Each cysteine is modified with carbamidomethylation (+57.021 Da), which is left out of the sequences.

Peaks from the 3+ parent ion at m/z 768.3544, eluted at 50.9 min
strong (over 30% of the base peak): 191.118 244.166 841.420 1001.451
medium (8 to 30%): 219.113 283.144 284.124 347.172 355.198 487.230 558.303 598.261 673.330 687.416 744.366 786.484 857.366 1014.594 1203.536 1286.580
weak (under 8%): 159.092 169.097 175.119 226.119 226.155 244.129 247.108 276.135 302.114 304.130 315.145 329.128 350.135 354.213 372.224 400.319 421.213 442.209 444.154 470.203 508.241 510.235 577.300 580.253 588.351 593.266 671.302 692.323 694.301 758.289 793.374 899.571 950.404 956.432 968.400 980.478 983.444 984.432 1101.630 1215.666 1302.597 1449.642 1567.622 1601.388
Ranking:
1. AFQYTDKYGEVCPADWQPK (prob. 0.99)
Modifications: only the fixed ones | Calculated monoisotopic mass: 2302.0365 Da | Intensity explained: 76% | Bond coverage: 13 of 18 | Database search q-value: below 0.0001
Annotated peaks:
841.420 y7
244.166 y2
191.118 a2
1001.451 y8
598.261 int(PADWQ)
558.303 y4
1203.536 b10
219.113 b2
744.366 y6
347.172 b3
284.124 int(PAD)
1286.580 y11
355.198 y3-NH3
673.330 y5
276.135 int(FQ)
159.092 W immonium
421.213 y7 2+
470.203 int(PADW)
444.154 int(CPAD)
315.145 int(WQ)
226.155 y2-H2O
354.213 y3-H2O
226.119 int(QP)
984.432 y8-NH3
1449.642 y12
510.235 b4
508.241 int(YTDK)
329.128 int(CPA)
372.224 y3
1302.597 b11
593.266 b5-H2O
302.114 int(DW)
350.135 int(YGE)
983.444 y8-H2O
169.097 int(PA)
244.129 int(DK)

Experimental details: Sample origin: Schistosoma mansoni. Recorded for this sample: material: esophageal fragment; time: adult, 45 days after mouse infection. Proteolysis: trypsin.